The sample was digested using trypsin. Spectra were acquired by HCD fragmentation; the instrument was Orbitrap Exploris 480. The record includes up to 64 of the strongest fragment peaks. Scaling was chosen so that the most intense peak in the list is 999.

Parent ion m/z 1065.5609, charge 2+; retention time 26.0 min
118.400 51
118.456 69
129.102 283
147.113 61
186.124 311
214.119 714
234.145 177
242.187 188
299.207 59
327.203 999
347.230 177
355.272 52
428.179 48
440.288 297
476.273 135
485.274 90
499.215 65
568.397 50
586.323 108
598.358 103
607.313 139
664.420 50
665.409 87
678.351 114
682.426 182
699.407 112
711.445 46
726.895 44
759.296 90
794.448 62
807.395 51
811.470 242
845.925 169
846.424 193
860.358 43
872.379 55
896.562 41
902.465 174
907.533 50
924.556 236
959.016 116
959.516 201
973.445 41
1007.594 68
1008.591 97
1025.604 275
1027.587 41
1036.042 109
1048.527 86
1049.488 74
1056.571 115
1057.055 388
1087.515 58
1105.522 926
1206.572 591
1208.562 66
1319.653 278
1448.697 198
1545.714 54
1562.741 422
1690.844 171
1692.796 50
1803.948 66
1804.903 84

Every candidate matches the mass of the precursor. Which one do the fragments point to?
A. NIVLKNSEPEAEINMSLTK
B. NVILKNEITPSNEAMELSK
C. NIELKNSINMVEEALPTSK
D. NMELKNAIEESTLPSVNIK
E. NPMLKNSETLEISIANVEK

B, that is, NVILKNEITPSNEAMELSK. Number of matched b and y ions: 10 for A, 23 for B, 3 for C, 1 for D and 1 for E.

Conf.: 0.99
Peak labels: y1 = 147.113, y2 = 234.145, y3 = 347.230, y4 = 476.273, y5 = 607.313, y6 = 678.351, y7 = 807.395, y10 = 1105.522, y11 = 1206.572, y12 = 1319.653, y13 = 1448.697, y14 = 1562.741, y15 = 1690.844, y15(2+) = 845.925, y16(2+) = 902.465, b2 = 214.119, b3 = 327.203, b4 = 440.288, b6 = 682.426, b7 = 811.470, b8 = 924.556, b9 = 1025.604, b13(2+) = 726.895, y1-H2O = 129.102, y10-H2O = 1087.515, y14-NH3 = 1545.714, b6-H2O = 664.420, b7-NH3 = 794.448, b8-NH3 = 907.533, b9-H2O = 1007.594, a2 = 186.124, a3 = 299.207, a8 = 896.562, precursor-NH3(2+) = 1057.055, int(LK) = 242.187, int(ILK) = 355.272, int(PSNE) = 428.179, int(LKNE) = 485.274, int(PSNEA) = 499.215, y15(2+) M+1 = 846.424